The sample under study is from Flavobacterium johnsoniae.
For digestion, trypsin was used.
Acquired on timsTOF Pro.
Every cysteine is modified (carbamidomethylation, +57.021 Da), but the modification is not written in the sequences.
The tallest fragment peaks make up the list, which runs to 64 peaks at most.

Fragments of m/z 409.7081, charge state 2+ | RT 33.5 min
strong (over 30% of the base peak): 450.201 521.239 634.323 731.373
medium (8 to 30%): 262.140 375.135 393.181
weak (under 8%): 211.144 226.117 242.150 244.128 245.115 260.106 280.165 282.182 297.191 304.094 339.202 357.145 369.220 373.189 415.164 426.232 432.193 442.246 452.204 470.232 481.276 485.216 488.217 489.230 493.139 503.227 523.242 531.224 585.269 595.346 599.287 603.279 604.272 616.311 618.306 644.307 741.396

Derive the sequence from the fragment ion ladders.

The uncharged mass of the precursor at m/z 409.7081 (2+) is 817.402 Da.

Reading the y ions from the C-terminus, with water plus a proton (19.018) as the start:
y2 262.140: +243.122 = maybe D + K, or R + S; order not shown
y3 393.181: +131.041 = M
y4 450.201: +57.020 = G
y5 521.239: +71.038 = A
y6 634.323: +113.084 = L/I
y7 731.373: +97.050 = P
Subtracting the last y ion from MH+: 87.04 = S

From these steps alone: SPLAGM[243.122 Da]. Each L may be isoleucine.

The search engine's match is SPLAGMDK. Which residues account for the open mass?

- DK: calculated 243.122, observed 243.122
The peptide's calculated mass is 817.400 Da.

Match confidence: 99%
Annotation:
* 211.14 = int. PL
* 242.15 = int. LAG
* 244.13 = y2-H2O
* 245.12 = y2-NH3
* 260.11 = int. AGM
* 262.14 = y2
* 280.17 = b3-H2O
* 282.18 = int. PLA
* 304.09 = int. GMD
* 339.20 = int. PLAG
* 373.19 = int. LAGM
* 375.14 = int. AGMD
* 393.18 = y3
* 426.23 = b5
* 432.19 = y4-H2O
* 450.20 = y4
* 503.23 = y5-H2O
* 521.24 = y5
* 585.27 = int. PLAGMD
* 616.31 = y6-H2O
* 634.32 = y6
* 731.37 = y7